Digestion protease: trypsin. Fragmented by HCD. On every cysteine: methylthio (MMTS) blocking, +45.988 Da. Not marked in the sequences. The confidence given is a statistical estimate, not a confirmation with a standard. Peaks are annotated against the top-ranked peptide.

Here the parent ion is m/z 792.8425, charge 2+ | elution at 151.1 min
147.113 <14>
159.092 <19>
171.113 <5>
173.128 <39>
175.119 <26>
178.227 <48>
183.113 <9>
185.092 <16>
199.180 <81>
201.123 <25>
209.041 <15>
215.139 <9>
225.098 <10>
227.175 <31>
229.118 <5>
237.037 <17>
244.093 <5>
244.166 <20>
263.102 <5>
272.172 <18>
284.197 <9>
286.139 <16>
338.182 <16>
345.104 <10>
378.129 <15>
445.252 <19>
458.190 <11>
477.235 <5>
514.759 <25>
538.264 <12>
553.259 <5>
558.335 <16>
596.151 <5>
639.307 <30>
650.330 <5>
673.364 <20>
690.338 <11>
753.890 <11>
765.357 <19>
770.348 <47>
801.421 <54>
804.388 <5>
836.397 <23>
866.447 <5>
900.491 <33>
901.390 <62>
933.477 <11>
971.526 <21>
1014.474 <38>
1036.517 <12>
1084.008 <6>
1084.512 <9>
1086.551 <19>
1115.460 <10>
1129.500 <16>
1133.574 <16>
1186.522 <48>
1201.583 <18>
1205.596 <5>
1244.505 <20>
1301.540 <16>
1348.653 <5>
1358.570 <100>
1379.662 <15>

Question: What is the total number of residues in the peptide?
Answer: Residues: 14.

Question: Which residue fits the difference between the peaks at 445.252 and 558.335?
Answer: Observed difference: 113.083. Matching residue: leucine or isoleucine (L/I). Residue mass: 113.084.

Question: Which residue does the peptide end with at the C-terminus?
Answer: It is arginine (R).

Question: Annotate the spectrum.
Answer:
175.119 → y1
209.041 → a2
237.037 → b2
286.139 → DAV internal
378.129 → FDD internal
445.252 → y4
558.335 → y5
596.151 → b5-H2O
673.364 → y6
801.421 → y7
900.491 → y8
971.526 → y9
1086.551 → y10
1201.583 → y11
1348.653 → y12

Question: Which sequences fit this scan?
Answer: SCFDDAVQDIAQAR
Probability correct: 99%

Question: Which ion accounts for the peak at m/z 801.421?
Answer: Identity of m/z 801.421: y7 - the last 7 residues (QDIAQAR), charge 1+.

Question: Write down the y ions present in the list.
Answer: y1, y4, y5, y6, y7, y8, y9, y10, y11 and y12.

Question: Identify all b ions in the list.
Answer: b2.